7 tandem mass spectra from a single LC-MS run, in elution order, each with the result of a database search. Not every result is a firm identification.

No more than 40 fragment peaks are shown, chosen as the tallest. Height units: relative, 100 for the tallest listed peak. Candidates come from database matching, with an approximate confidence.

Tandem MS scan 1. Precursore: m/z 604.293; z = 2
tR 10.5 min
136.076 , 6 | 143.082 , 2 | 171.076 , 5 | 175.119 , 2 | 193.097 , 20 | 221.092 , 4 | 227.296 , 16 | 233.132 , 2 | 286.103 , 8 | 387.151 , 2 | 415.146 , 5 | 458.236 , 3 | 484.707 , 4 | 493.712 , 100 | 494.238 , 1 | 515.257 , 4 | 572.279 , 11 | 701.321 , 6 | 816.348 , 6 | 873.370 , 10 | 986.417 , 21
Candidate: M(+15.99)LQNVQM(+15.99)PSK (prob. 60%); or anything else (prob. 40%)
What each peak is:
* 233.13 = a(2)

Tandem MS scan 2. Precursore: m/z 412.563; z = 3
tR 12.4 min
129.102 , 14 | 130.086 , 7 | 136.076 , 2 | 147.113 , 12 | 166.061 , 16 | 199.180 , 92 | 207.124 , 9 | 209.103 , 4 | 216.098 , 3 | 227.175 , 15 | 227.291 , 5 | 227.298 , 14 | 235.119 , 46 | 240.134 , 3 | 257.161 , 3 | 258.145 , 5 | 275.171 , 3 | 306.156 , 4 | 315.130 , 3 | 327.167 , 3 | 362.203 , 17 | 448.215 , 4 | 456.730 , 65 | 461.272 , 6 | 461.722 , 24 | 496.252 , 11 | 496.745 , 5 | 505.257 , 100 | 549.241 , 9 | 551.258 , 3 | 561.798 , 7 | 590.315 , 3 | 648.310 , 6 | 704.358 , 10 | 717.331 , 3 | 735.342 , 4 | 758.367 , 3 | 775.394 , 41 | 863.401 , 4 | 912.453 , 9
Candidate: LLPHANEVSQK (prob. 99%)
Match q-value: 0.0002; Protein: Apolipoprotein A-IV (APOA4, P06727); Stretches of unproven order: none
What each peak is:
* 147.11 = y(1)
* 275.17 = y(2)
* 362.20 = y(3)
* 461.27 = y(4)
* 590.32 = y(5)
* 704.36 = y(6)
* 775.39 = y(7)
* 912.45 = y(8)
* 456.73 = y(8)^2+
* 505.26 = y(9)^2+
* 561.80 = y(10)^2+
* 227.18 = b(2)
* 129.10 = y(1)-18
* 130.09 = y(1)-17
* 257.16 = y(2)-18
* 258.15 = y(2)-17
* 758.37 = y(7)-17
* 448.22 = y(8)-17^2+
* 496.25 = y(9)-18^2+
* 496.75 = y(9)-17^2+
* 199.18 = a(2)
* 207.12 = PH-28 internal
* 209.10 = HA internal
* 216.10 = SQ internal
* 235.12 = PH internal
* 306.16 = PHA internal
* 315.13 = ANE internal
* 549.24 = PHANE internal
* 648.31 = PHANEV internal

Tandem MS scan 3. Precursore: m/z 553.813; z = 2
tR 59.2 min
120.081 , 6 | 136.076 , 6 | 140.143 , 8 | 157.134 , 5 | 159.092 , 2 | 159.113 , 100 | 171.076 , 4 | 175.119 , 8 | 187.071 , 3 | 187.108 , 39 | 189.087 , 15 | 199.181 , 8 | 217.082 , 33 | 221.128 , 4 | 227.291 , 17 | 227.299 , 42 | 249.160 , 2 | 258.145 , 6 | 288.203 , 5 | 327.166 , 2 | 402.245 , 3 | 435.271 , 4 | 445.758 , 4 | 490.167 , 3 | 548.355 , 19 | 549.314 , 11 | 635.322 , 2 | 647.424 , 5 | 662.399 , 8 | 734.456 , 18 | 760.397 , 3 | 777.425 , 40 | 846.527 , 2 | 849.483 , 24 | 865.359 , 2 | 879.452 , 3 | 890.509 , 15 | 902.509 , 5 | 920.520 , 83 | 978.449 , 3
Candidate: SVADSVLFLR (prob. 99%)
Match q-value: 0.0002; Protein: Thromboxane-A synthase (TBXAS1, P24557); Stretches of unproven order: S1-V2
What each peak is:
* 175.12 = y(1)
* 288.20 = y(2)
* 435.27 = y(3)
* 548.36 = y(4)
* 647.42 = y(5)
* 734.46 = y(6)
* 849.48 = y(7)
* 920.52 = y(8)
* 187.11 = b(2)
* 258.15 = b(3)
* 902.51 = y(8)-18
* 159.11 = a(2)
* 187.07 = AD internal
* 120.08 = F immonium

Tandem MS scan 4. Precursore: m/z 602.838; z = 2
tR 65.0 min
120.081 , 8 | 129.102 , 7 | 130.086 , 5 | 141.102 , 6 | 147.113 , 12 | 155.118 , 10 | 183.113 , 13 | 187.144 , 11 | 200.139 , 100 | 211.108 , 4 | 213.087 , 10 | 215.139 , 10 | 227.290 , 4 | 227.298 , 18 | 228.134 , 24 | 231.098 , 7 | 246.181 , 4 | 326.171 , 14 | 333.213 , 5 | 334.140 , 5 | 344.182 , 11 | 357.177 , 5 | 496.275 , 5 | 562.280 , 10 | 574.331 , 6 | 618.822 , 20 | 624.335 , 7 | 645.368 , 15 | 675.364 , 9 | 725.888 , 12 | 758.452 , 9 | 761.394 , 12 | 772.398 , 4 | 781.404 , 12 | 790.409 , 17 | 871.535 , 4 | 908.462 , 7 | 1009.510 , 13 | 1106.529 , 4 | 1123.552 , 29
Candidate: EGFLLALTQGR (prob. 90%)
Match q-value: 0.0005; Protein: N-acetyl-D-glucosamine kinase (NAGK, Q9UJ70); Stretches of unproven order: E1-F3, L7-R11
What each peak is:
* 574.33 = y(5)
* 645.37 = y(6)
* 758.45 = y(7)
* 871.54 = y(8)
* 334.14 = b(3)
* 120.08 = F immonium

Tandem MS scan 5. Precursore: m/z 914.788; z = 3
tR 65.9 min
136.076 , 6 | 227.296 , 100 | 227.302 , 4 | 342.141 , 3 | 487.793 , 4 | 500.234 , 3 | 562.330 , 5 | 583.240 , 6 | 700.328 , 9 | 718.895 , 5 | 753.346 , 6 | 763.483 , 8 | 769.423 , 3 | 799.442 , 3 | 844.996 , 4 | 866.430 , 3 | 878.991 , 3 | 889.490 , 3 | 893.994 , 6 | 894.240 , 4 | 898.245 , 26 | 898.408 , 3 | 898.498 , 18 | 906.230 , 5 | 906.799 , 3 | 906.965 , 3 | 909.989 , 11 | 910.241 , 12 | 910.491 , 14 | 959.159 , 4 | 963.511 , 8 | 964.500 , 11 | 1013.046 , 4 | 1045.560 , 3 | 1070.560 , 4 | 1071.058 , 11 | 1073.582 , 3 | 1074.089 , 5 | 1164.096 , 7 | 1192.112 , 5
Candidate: GSGSAGWDVIQM(+15.99)TPQEIAVNLRPGDK (prob. 90%)
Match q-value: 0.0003; Protein: Integrin beta-5 (ITGB5, P18084); Stretches of unproven order: G1-A5, G6-W7, Q11-M12, P14-V19, N20-K26
What each peak is:
* 799.44 = y(7)
* 718.90 = y(13)^2+
* 769.42 = y(14)^2+
* 906.97 = y(16)^2+
* 963.51 = y(17)^2+
* 1013.05 = y(18)^2+
* 1070.56 = y(19)^2+
* 1192.11 = y(21)^2+
* 342.14 = b(5)-18

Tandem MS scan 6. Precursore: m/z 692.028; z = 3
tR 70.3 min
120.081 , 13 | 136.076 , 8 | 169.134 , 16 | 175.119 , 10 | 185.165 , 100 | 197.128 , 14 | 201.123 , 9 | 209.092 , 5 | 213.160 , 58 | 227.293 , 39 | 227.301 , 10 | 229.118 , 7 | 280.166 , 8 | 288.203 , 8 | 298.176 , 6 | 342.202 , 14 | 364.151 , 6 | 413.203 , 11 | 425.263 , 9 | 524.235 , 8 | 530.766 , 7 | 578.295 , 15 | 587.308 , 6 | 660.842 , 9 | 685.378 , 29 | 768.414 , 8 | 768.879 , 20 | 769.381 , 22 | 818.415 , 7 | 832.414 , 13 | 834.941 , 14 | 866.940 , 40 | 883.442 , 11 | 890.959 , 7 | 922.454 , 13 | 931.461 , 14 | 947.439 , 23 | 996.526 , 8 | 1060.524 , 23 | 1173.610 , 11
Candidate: LVEPVTDFLLDM(+15.99)PYHIR (prob. 99%)
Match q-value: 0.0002; Protein: Platelet-derived growth factor receptor beta (PDGFRB, P09619); Stretches of unproven order: L1-V2, T6-D7, P13-Y14
What each peak is:
* 175.12 = y(1)
* 288.20 = y(2)
* 425.26 = y(3)
* 685.38 = y(5)
* 832.41 = y(6)
* 947.44 = y(7)
* 1060.52 = y(8)
* 530.77 = y(8)^2+
* 1173.61 = y(9)
* 587.31 = y(9)^2+
* 660.84 = y(10)^2+
* 768.88 = y(12)^2+
* 818.42 = y(13)^2+
* 866.94 = y(14)^2+
* 578.30 = y(14)^3+
* 931.46 = y(15)^2+
* 213.16 = b(2)
* 342.20 = b(3)
* 768.41 = y(6)-64
* 883.44 = y(7)-64
* 996.53 = y(8)-64
* 834.94 = y(14)-64^2+
* 922.45 = y(15)-18^2+
* 185.17 = a(2)
* 169.13 = PV-28 internal
* 197.13 = PV internal
* 201.12 = VT internal
* 229.12 = VE internal
* 280.17 = PVT-18 internal
* 298.18 = PVT internal
* 364.15 = TDF internal
* 413.20 = PVTD internal
* 120.08 = F immonium
* 136.08 = Y immonium
* 769.38 = y(12)^2+ iso1

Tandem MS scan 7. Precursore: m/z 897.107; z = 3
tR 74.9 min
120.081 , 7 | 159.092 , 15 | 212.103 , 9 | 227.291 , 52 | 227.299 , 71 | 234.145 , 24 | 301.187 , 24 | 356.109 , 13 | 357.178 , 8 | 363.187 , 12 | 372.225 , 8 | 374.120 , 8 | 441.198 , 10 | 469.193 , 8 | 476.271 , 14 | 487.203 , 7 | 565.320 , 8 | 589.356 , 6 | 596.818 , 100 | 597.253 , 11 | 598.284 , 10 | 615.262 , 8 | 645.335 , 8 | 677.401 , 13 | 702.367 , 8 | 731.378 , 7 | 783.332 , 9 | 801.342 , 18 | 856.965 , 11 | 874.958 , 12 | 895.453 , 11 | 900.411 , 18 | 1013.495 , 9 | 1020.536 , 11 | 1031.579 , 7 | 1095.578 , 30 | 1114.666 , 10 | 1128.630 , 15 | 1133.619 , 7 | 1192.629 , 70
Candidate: EEDLQWVLTDGPNPPYM(+15.99)VLLESK (prob. 99%)
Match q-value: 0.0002; Protein: Nicastrin (NCSTN, Q92542); Stretches of unproven order: E1-D3, T9-G11, P12-N13, P15-V18, S22-K23
What each peak is:
* 234.15 = y(2)
* 363.19 = y(3)
* 476.27 = y(4)
* 589.36 = y(5)
* 1095.58 = y(9)
* 1192.63 = y(10)
* 596.82 = y(10)^2+
* 702.37 = y(12)^2+
* 895.45 = y(16)^2+
* 374.12 = b(3)
* 487.20 = b(4)
* 615.26 = b(5)
* 801.34 = b(6)
* 900.41 = b(7)
* 1013.50 = b(8)
* 1031.58 = y(9)-64
* 1128.63 = y(10)-64
* 356.11 = b(3)-18
* 469.19 = b(4)-18
* 597.25 = b(5)-18
* 783.33 = b(6)-18
* 212.10 = PN internal
* 357.18 = DLQ internal
* 159.09 = W immonium

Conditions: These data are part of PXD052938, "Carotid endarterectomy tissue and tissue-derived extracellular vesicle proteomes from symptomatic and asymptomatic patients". The sample was obtained from Homo sapiens. Carotid endarterectomy specimens from symptomatic and asymptomatic patients were dissected into the maximally diseased plaque zone and adjacent marginal zones. Extracellular vesicles were isolated from each region and profiled by label-free proteomics alongside a subset of intact tissues. The aim is to see how the plaque vesicle proteome differs by symptom status and tissue region. Tissue was pulverised and extracted in RIPA buffer. EVs were isolated by collagenase digestion, size exclusion chromatography and density gradient ultracentrifugation. Digestion used the PreOmics iST kit (Lys-C/trypsin). Label-free LC-MS/MS was run on an Orbitrap Exploris 480. Protease for the digest: trypsin. Acquired on Orbitrap Exploris 480 with HCD.